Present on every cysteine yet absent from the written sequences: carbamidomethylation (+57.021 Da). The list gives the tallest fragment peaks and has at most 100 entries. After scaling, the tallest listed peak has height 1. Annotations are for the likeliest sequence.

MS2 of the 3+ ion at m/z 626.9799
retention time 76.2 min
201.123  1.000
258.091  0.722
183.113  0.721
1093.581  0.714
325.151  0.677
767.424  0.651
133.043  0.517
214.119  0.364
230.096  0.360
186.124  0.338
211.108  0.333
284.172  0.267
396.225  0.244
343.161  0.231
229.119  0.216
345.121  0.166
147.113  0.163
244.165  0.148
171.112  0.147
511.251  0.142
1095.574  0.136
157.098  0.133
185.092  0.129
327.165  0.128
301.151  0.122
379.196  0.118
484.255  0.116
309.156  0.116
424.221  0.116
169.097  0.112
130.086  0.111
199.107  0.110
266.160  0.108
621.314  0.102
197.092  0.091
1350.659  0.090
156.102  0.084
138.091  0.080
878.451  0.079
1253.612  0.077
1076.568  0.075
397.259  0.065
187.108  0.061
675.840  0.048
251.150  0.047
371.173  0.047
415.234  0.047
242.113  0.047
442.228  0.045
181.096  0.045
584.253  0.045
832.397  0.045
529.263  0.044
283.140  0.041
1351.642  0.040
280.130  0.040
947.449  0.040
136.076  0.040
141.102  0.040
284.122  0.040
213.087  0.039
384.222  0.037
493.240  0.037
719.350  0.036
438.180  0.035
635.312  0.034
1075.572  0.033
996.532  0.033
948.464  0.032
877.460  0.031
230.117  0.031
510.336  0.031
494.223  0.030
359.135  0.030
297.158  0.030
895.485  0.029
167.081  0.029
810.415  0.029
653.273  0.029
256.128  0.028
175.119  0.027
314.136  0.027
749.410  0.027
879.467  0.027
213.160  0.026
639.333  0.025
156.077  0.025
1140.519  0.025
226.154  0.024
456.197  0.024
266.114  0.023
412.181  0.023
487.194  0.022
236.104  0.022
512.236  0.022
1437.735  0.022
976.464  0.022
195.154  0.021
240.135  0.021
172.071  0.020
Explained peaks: 130.09 = y1-NH3 | 133.04 = imm(C(cam)) | 147.11 = y1 | 157.10 = internal SP-CO | 167.08 = internal SP-H2O | 169.10 = internal VS-H2O | 171.11 = internal PT-CO | 181.10 = internal PT-H2O | 185.09 = internal SP | 186.12 = internal VN-CO | 187.11 = internal VS | 199.11 = internal PT | 201.12 = a2 | 211.11 = b2-H2O | 214.12 = internal VN | 229.12 = b2 | 230.10 = internal PC-CO | 251.15 = internal LH | 258.09 = internal PC | 266.16 = y2-H2O | 283.14 = internal NVS-H2O | 284.17 = y2 | 301.15 = internal NVS | 309.16 = internal PTQ-H2O | 325.15 = b3-H2O | 327.17 = internal PTQ | 343.16 = b3 | 345.12 = internal SPC | 371.17 = internal PCL | 397.26 = y3 | 424.22 = b4-H2O | 442.23 = b4 | 487.19 = internal CPTQ | 510.34 = y4 | 511.25 = b5-H2O | 512.24 = b5-NH3 | 529.26 = b5 | 584.25 = internal PCPTQ | 621.31 = internal PCLLH | 675.84 = y11 2+ | 719.35 = y12 2+ | 767.42 = y6 | 878.45 = y7-NH3 | 895.49 = y7 | 996.53 = y8 | 1075.57 = y9-H2O | 1076.57 = y9-NH3 | 1093.58 = y9 | 1253.61 = y10 | 1350.66 = y11
Peptide candidates: {"EVNVSPCPTQPCLLHK": 0.99}
Elemental formula: C80H131N23O25S2
Precursor mass error: +2.7 ppm
Matched intensity: 76%
Bond coverage: 13 of 15
Protein match: NPC intracellular cholesterol transporter 2 (NPC2, H1A123)
Location: 37-52
Organism: Taeniopygia guttata
Stretches of unproven order: E1-V2, P11-C12

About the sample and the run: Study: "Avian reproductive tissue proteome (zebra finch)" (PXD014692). The biological material was derived from Taeniopygia guttata. Experimental condition: run type: fraction series; extract: RIPA buffer protein extract, SDS-PAGE in-gel tryptic digest. Protein cleavage by trypsin. The peptide ions were fragmented by HCD; the mass spectrometer was Q Exactive.